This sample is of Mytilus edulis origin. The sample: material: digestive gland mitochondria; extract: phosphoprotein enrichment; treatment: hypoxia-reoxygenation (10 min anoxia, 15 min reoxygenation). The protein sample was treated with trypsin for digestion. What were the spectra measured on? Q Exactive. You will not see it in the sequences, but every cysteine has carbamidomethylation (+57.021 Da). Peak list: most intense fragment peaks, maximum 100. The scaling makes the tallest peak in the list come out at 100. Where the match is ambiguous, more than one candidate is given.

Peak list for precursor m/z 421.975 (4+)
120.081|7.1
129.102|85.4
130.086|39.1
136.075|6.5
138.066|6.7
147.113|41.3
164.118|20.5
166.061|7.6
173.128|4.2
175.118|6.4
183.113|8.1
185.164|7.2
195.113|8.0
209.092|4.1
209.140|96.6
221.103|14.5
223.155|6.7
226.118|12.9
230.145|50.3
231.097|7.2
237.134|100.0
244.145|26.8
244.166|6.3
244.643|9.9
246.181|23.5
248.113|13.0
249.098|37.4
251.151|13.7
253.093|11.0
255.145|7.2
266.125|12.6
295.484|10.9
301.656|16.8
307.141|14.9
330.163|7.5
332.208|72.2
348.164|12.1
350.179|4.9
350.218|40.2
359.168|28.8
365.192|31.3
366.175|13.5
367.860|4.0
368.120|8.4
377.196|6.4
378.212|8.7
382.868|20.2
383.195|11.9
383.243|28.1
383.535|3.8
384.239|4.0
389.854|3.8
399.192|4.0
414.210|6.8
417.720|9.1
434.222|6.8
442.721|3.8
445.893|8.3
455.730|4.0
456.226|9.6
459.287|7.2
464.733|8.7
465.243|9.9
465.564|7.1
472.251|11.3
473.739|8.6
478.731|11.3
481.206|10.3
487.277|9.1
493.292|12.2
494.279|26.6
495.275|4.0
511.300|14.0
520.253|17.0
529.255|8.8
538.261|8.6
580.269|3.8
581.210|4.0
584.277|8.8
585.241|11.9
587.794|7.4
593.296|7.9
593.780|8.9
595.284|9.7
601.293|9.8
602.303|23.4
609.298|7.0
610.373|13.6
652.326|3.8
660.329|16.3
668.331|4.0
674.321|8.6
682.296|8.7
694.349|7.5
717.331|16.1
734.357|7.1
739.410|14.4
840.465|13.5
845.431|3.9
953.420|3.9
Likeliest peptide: HVLHDDKTEVQHVK
Chance of being right: 0.99
Elemental formula: C73H117N23O23 | Calculated monoisotopic mass: 1683.8693 Da | Matched intensity: 63% | Cleavages seen: 12 of 13 | Observed mass: 1683.871 Da | Order taken from the database: H1-V2
Peak assignments:
147.11 → y1
246.18 → y2
383.24 → y3
511.30 → y4
610.37 → y5
739.41 → y6
840.47 → y7
668.33 → y11^2
445.89 → y11^3
237.13 → b2
350.22 → b3
487.28 → b4
244.15 → b4^2
602.30 → b5
301.66 → b5^2
717.33 → b6
359.17 → b6^2
845.43 → b7
473.74 → b8^2
538.26 → b9^2
587.79 → b10^2
129.10 → y1-H2O
130.09 → y1-NH3
493.29 → y4-H2O
494.28 → y4-NH3
332.21 → b3-H2O
414.21 → b7-H2O^2
464.73 → b8-H2O^2
529.26 → b9-H2O^2
209.14 → a2
417.72 → p-NH3^4
223.16 → int(LH-CO)
231.10 → int(TE)
251.15 → int(LH)
253.09 → int(HD)
266.13 → int(QH)
330.16 → int(TEV)
365.19 → int(VQH)
366.18 → int(LHD)
368.12 → int(HDD)
465.24 → int(VLHD)
481.21 → int(LHDD)